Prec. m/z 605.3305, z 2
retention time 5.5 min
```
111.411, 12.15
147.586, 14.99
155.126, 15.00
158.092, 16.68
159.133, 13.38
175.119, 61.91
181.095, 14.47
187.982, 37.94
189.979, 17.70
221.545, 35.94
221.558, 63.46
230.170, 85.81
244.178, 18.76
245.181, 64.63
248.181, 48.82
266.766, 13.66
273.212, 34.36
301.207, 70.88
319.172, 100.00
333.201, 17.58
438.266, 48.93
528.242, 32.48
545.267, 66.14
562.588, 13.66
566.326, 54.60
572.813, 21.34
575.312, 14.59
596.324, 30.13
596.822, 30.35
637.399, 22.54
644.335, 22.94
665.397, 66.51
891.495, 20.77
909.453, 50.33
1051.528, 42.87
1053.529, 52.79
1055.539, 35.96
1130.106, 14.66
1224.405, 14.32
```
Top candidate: [TMT6plex]-AHQVPEGSR
Match probability: 0.99
Mods: a TMT 6/10/11-plex tag on the N-terminus
Chemical formula: C48[13C]4H85N16[15N]O16
Calculated mass: 1208.6465 Da
Cleavages seen: 6 of 8
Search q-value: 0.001
From protein: DNA gyrase subunit A (gyrA, A0A6P1ZJT4)
Residues: 584-592
Measured neutral mass: 1208.646 Da
Stretches of unproven order: P5-E6, G7-S8
Assigned peaks:
```
111.411, 12.15 [?]
147.586, 14.99 [?]
155.126, 15.00 [?]
158.092, 16.68 [y1-NH3]
159.133, 13.38 [?]
175.119, 61.91 [y1]
181.095, 14.47 [?]
187.982, 37.94 [?]
189.979, 17.70 [?]
221.545, 35.94 [?]
221.558, 63.46 [?]
230.170, 85.81 [cleaved tag]
244.178, 18.76 [?]
245.181, 64.63 [?]
248.181, 48.82 [?]
266.766, 13.66 [?]
273.212, 34.36 [a1]
301.207, 70.88 [b1]
319.172, 100.00 [y3]
333.201, 17.58 [b4(2+)]
438.266, 48.93 [b2]
528.242, 32.48 [y5-NH3]
545.267, 66.14 [y5]
562.588, 13.66 [?]
566.326, 54.60 [b3]
572.813, 21.34 [?]
575.312, 14.59 [?]
596.324, 30.13 [parent-H2O(2+)]
596.822, 30.35 [parent-NH3(2+)]
637.399, 22.54 [a4]
644.335, 22.94 [y6]
665.397, 66.51 [b4]
891.495, 20.77 [b6]
909.453, 50.33 [y8]
1051.528, 42.87 [?]
1053.529, 52.79 [?]
1055.539, 35.96 [?]
1130.106, 14.66 [?]
1224.405, 14.32 [?]
```

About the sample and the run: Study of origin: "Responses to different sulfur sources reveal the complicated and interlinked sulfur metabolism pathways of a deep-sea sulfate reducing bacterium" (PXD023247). Taxon: Oceanidesulfovibrio marinus. The sample: run type: fraction series; strain: CS1; material: cells. The sample was digested using trypsin. Instrument = Q Exactive Plus; fragmentation = HCD.